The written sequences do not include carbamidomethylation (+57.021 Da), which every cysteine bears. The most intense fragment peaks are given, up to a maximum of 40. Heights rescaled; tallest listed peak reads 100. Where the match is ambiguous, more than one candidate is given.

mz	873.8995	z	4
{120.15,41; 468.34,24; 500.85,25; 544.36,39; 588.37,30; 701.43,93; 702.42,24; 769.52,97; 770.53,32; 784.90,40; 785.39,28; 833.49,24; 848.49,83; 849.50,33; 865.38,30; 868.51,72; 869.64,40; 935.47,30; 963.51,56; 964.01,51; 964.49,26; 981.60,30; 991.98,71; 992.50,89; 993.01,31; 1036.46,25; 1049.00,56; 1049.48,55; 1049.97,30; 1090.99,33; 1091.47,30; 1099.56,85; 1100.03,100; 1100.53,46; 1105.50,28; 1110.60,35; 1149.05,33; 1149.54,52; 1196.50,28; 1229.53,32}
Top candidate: (carb)-RGSDELFSTCVTNGPFIMSSNSASAANGNDSKK, probability 30%
Observed mass: 3491.569 Da
Labelled peaks:
{120.15,41 F immonium; 468.34,24 b8^2; 500.85,25 n/a; 544.36,39 n/a; 588.37,30 b5; 701.43,93 b6; 702.42,24 b6 13C; 769.52,97 n/a; 770.53,32 n/a; 784.90,40 y16^2; 785.39,28 n/a; 833.49,24 y8; 848.49,83 b7; 849.50,33 b7 13C; 865.38,30 n/a; 868.51,72 n/a; 869.64,40 n/a; 935.47,30 b8; 963.51,56 n/a; 964.01,51 n/a; 964.49,26 n/a; 981.60,30 n/a; 991.98,71 y20^2; 992.50,89 n/a; 993.01,31 n/a; 1036.46,25 b9; 1049.00,56 y21^2; 1049.48,55 n/a; 1049.97,30 n/a; 1090.99,33 n/a; 1091.47,30 n/a; 1099.56,85 y22^2; 1100.03,100 n/a; 1100.53,46 n/a; 1105.50,28 n/a; 1110.60,35 n/a; 1149.05,33 y23^2; 1149.54,52 y12; 1196.50,28 b10; 1229.53,32 y24^2}

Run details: Sample source (organism): Homo sapiens. Protease used: trypsin. The measurements used Orbitrap Fusion Lumos as the mass spectrometer and HCD for fragmentation. Expect fragment mass errors of up to 0.5 m/z.